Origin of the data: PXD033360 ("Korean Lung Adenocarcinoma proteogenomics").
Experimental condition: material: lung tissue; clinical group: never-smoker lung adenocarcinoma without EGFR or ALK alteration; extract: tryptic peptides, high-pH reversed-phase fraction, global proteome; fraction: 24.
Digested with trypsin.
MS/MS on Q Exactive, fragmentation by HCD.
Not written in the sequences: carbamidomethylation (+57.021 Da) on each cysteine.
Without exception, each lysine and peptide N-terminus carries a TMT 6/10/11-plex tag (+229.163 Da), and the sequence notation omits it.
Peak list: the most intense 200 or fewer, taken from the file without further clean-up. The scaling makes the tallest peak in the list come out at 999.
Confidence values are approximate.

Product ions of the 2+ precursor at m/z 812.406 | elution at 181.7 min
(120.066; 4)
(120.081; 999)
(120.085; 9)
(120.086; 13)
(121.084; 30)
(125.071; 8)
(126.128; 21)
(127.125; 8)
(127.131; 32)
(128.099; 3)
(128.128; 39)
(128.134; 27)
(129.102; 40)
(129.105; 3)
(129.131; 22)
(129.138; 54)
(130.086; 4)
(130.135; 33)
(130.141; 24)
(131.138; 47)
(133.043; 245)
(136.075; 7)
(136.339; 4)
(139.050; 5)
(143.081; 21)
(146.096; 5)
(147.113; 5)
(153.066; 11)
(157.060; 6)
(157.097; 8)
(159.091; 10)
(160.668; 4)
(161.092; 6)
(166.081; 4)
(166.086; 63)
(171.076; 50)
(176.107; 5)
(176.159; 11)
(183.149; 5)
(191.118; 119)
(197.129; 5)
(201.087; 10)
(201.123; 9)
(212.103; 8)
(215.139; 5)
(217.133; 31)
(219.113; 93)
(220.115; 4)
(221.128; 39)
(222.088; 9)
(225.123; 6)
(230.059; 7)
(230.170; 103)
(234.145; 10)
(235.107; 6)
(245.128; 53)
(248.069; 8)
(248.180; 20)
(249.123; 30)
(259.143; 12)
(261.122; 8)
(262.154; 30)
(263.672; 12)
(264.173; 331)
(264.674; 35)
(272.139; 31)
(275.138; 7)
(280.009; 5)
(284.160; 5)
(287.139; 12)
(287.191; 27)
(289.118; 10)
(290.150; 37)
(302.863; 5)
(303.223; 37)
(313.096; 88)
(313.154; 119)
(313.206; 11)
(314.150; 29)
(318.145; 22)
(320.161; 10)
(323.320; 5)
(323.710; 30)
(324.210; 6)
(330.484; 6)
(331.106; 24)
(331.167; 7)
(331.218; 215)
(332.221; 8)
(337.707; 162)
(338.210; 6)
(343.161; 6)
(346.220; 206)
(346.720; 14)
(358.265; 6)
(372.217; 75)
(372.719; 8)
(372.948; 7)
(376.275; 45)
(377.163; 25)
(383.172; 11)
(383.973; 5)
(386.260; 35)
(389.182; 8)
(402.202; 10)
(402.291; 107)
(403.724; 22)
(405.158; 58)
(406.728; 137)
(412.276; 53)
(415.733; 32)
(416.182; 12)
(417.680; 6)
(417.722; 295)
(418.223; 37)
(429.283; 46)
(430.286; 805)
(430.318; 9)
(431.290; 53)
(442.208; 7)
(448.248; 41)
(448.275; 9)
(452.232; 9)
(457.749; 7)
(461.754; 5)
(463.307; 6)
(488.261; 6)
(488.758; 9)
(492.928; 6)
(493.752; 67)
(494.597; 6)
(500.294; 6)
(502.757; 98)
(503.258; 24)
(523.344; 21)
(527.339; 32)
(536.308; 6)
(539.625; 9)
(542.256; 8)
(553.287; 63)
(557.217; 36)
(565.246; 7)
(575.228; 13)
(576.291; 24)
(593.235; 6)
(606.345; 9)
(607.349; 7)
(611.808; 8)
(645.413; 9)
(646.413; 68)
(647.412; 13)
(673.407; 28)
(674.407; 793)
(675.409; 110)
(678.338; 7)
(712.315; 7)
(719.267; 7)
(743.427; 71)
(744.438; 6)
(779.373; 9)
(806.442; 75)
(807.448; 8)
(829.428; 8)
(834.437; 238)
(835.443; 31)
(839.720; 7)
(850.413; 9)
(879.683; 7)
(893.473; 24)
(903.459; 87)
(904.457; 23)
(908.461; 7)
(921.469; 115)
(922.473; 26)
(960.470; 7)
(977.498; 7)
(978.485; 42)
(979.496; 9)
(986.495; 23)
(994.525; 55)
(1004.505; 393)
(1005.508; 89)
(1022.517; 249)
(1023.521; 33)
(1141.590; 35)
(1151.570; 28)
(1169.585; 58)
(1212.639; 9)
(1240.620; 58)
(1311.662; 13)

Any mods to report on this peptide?
No, none.

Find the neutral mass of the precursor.
1622.797 Da; that is (m/z − 1.00728) times 2.

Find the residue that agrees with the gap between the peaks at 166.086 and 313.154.
Gap: 147.068 | Match: phenylalanine (F) | Residue mass: 147.068

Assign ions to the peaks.
y1 at 166.09, y2 at 313.15, b1 at 331.22, b2 at 430.29, b3 at 527.34, b4 at 674.41, b5 at 834.44, b6 at 921.47, b7 at 1022.52, b8 at 1169.59, b9 at 1240.62, b10 at 1311.66, b2-H2O at 412.28, b6-H2O at 903.46, b7-H2O at 1004.51, b8-H2O at 1151.57, a1 at 303.22, a2 at 402.29, a4 at 646.41, a5 at 806.44, a6 at 893.47, a7 at 994.53, a8 at 1141.59, int AA at 143.08, int FA-CO at 191.12, int VP at 197.13, int PF-CO at 217.13, int FA at 219.11, int TF-CO at 221.13, int CS-H2O at 230.06, int PF at 245.13, int CS at 248.07, int TF at 249.12, int FAA at 290.15, int TFA at 320.16, int PFC at 405.16, int PFCST at 593.24, imm(F) at 120.08, imm(C(cam)) at 133.04, whole tag at 230.17, reporter ion at 126.13, reporter ion at 127.13, reporter ion at 127.13, reporter ion at 128.13, reporter ion at 128.13, reporter ion at 129.13, reporter ion at 129.14, reporter ion at 130.14, reporter ion at 130.14, reporter ion at 131.14, imm(F) 13C at 121.08, int FA 13C at 220.12, b1 13C at 332.22, b2 13C at 431.29, a4 13C at 647.41, b4 13C at 675.41, a5 13C at 807.45, b5 13C at 835.44, b6-H2O 13C at 904.46, b6 13C at 922.47, b7-H2O 13C at 1005.51, b7 13C at 1023.52

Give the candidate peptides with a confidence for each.
TVPFCSTFAAFF, 99%

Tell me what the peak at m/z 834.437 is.
Ion b5 is the peak at m/z 834.437: the first 5 residues (TVPFC), charge 1+.